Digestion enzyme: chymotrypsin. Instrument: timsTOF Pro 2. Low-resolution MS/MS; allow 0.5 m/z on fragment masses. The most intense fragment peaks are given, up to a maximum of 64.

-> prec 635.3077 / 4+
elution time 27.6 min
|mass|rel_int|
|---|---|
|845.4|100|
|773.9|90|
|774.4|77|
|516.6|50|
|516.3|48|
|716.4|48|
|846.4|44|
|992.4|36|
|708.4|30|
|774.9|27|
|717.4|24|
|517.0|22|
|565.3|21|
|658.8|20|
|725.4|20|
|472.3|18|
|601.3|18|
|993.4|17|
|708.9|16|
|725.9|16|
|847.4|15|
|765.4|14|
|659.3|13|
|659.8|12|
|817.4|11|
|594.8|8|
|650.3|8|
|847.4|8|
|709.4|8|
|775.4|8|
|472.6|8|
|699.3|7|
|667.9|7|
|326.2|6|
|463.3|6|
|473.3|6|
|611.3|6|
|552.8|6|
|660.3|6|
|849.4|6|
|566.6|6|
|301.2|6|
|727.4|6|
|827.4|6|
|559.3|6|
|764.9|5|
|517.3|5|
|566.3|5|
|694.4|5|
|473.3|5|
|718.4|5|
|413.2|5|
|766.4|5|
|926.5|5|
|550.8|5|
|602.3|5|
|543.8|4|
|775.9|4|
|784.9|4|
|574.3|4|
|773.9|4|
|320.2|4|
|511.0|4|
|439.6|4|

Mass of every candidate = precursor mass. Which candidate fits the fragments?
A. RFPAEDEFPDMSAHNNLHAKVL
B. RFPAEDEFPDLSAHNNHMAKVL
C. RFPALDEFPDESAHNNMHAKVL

Option B. Match counts for b and y ions: 16 for A, 18 for B and 7 for C.

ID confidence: 99%
Marked peaks: b5++ = 301.2 | b4 = 472.3 | y14+++ = 516.6 | y15+++ = 565.3 | b5 = 601.3 | y11++ = 611.3 | b11-H2O++ = 650.3 | y12++ = 667.9 | b6-NH3 = 699.3 | b6 = 716.4 | b6 M+1 = 717.4 | y13++ = 725.4 | y14++ = 773.9 | a7 = 817.4 | b7-H2O = 827.4 | b7 = 845.4 | b7 M+1 = 846.4 | y8 = 926.5 | b8 = 992.4 | b8 M+1 = 993.4